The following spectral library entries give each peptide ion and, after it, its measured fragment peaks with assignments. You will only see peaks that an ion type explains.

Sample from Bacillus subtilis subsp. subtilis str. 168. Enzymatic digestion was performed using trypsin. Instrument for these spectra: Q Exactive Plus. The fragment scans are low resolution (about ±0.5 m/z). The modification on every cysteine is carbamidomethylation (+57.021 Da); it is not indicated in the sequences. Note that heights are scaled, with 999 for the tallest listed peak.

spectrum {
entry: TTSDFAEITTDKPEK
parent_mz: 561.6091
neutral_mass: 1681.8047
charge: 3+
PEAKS
203.17 31 (b2)
272.27 41 (b3-H2O)
373.37 31 (y3)
409.90 49 (y7²⁺)
466.49 72 (y8²⁺)
501.45 70 (y4)
697.67 75 (y12²⁺)
717.60 72 (y6)
732.12 170 (y13-H2O²⁺)
740.97 999 (y13²⁺)
791.64 64 (y14²⁺)
818.63 82 (y7)
}
How sure: confident, 99%